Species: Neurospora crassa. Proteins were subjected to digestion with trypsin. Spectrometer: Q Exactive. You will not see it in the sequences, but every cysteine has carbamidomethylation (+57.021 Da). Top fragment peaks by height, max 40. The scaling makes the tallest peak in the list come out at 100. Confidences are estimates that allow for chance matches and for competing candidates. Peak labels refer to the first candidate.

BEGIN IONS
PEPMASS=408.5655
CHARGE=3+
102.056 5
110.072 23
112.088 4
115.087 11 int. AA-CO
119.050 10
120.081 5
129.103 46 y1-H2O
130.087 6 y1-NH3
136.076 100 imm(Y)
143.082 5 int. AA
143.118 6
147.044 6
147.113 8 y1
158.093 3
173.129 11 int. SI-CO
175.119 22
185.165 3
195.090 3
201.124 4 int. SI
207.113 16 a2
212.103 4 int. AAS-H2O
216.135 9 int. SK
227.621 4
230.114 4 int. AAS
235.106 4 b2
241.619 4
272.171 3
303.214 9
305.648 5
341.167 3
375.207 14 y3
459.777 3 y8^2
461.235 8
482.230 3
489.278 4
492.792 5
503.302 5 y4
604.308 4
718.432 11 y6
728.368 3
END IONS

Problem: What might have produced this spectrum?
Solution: {"YAASISKKPMK": "99%"}

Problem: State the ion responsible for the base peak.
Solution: m/z 136.076 is due to imm(Y), that is, the immonium ion of tyrosine.

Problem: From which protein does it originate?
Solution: 5-methyltetrahydropteroyltriglutamate--homocysteine S-methyltransferase (met-8, Q1K5P6), residues 549 to 559.